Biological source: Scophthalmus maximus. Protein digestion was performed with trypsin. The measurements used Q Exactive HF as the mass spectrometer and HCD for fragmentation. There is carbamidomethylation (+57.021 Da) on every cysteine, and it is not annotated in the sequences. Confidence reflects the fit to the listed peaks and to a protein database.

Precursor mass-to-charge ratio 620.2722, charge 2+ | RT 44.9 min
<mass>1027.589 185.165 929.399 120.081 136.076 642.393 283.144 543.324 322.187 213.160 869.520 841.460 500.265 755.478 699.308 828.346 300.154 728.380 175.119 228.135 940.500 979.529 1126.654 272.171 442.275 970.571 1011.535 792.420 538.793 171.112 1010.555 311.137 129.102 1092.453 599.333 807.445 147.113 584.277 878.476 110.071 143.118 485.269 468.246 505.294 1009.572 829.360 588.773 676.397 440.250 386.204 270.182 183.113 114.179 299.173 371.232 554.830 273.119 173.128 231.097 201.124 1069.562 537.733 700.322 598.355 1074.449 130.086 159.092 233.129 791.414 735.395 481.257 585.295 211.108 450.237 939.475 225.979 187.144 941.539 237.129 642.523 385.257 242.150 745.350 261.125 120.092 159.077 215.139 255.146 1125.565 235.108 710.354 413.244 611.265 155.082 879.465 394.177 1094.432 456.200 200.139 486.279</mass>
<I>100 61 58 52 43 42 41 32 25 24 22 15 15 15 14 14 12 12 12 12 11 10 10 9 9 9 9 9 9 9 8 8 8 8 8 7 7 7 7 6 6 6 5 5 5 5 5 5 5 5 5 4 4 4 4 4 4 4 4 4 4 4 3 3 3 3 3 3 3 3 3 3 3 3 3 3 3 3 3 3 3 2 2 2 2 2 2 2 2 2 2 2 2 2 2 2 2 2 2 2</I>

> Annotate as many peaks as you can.
175.119 = y1 +R | 322.187 = y2 +F | 584.277 = y4 +FD | 699.308 = y5 +D | 828.346 = y6 +E | 929.399 = y7 +T | 1092.453 = y8 +Y | 311.137 = b2 +FY | 456.200 = y7-H2O(2+) | 1074.449 = y8-H2O | 537.733 = y8-H2O(2+) | 394.177 = b3-H2O | 283.144 = a2 | 611.265 = precursor-H2O(2+) | 120.081 = imm F | 136.076 = imm Y

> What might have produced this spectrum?
#1 FYTEDFDFR	0.99
Looks chimeric with: IVGTNLVTGLPR (2+, m/z 620.37): 213.160 = b2 | 270.182 = b3 | 272.171 = y2 | 385.257 = y3 | 442.275 = y4 | 485.269 = b5 | 543.324 = y5 | 598.355 = b6 | 642.393 = y6 | 755.478 = y7 | 869.520 = y8 | 1027.589 = y10 | 1126.654 = y11